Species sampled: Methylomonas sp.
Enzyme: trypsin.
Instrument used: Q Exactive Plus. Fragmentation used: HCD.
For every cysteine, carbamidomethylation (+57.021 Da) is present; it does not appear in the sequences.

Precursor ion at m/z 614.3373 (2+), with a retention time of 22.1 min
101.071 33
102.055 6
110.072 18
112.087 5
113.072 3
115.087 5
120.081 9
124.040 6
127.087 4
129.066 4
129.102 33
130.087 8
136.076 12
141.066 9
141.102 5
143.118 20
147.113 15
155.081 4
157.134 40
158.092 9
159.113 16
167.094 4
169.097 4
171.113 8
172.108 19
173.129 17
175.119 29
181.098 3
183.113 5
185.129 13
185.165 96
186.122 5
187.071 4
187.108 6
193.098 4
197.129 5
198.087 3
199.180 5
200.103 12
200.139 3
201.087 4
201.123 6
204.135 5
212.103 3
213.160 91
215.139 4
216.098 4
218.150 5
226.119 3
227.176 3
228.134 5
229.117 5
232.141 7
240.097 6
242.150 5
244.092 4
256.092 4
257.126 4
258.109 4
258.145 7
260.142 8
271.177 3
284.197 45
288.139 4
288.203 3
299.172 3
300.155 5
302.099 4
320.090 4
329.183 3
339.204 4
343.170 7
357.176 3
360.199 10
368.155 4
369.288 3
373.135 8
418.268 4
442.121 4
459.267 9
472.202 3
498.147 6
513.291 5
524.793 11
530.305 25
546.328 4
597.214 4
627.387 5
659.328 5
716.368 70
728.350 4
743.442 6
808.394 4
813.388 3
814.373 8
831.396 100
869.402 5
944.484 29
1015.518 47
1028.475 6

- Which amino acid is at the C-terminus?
  R, that is, arginine.

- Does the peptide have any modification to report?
  Yes. Modification entry: deamidation on N5.

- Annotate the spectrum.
  y8 831.396
a2 185.165
b2 213.160
y7 716.368
y10 1015.518
b3 284.197
internal AI-CO 157.134
imm(Q) 101.071
y1 175.119
y9 944.484
y5 530.305
internal VA-CO 143.118
internal AI 185.129
y3 360.199
y4 459.267
y1-NH3 158.092
y8-NH3 814.373
internal VA 171.113
internal N[Deamidated]GEA 373.135
y2 232.141
y3-NH3 343.170
internal IN[Deamidated]-CO 201.123
internal GEA-H2O 240.097
imm(E) 102.055
imm(R-NH3) 112.087
internal VQ 228.134
internal IN[Deamidated] 229.117
internal AIN[Deamidated] 300.155
internal GEA 258.109
internal N[Deamidated]GE 302.099
internal GE 187.071
internal EA 201.087
internal VQ-CO 200.139
internal AVQ 299.172
y8-H2O 813.388
internal AIN[Deamidated]G 357.176

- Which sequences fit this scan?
  1. LVAIN[Deamidated]GEAVQGR | confident, 99%

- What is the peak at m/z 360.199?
  The peak at m/z 360.199 is the ion y3, which here means the last 3 residues (QGR), charge 1+.

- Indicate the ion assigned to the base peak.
  m/z: 831.396 | Ion: y8 | Description: the last 8 residues (NGEAVQGR), charge 1+